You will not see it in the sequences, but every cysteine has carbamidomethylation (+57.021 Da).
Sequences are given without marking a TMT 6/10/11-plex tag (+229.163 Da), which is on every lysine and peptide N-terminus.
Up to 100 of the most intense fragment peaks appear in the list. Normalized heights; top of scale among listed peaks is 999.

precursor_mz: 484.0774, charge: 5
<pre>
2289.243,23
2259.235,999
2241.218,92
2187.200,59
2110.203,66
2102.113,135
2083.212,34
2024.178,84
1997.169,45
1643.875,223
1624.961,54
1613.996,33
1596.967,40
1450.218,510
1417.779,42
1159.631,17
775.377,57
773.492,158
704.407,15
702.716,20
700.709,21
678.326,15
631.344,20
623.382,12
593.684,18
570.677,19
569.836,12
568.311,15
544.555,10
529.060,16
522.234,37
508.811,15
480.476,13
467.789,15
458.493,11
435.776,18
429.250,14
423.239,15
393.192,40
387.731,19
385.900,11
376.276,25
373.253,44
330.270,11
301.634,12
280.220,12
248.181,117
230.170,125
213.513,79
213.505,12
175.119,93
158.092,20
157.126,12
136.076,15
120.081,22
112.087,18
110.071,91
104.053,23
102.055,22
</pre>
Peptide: KGEPEREKPGVESMR
Conf.: confident
Modifications: only the fixed ones
Formula: C95[13C]12H181N26[15N]3O31S
Theoretical neutral mass: 2415.3513 Da
Matched intensity: 29%
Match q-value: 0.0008
Protein's organism: Homo sapiens
Neutral mass: 2415.351 Da
Order not shown by the fragments: K1-E3, E7-K8, G10-V11
Annotated peaks: 175.119 y1+ | 393.192 y3+ | 522.234 y4+ | 678.326 y6+ | 775.377 y7+ | 631.344 y9++ | 1417.779 y10+ | 1643.875 y12+ | 773.492 b3+ | 435.776 b4++ | 385.900 b6+++ | 2024.178 b12+ | 704.407 b13+++ | 158.092 y1-NH3+ | 569.836 b6-NH3++ | 1624.961 b8-NH3+ | 480.476 precursor-H2O^5 | 102.055 Imm-E | 104.053 Imm-M | 112.087 Imm-R-NH3 | 230.170 intact tag

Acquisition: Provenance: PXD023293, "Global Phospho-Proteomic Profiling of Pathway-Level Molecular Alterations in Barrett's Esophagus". The biological material was derived from Homo sapiens. Biopsies lysed in 8 M urea, homogenized, reduced/alkylated, trypsin digested, TMT-11plex labelled and pooled; offline reverse-phase fractionation (discovery cohort); TiO2 phosphopeptide enrichment; Easy nLC 1200 nanoflow LC on Q Exactive HF-X, HCD; MaxQuant search. Recorded for this sample: material: esophageal biopsy; multiplexed: Barrett's esophagus, paired adjacent normal and non-Barrett's control biopsies. Enzyme used for proteolysis: trypsin. Acquisition instrument: Q Exactive HF-X. Fragment peaks have been charge-reduced to 1+ wherever their charge could be determined.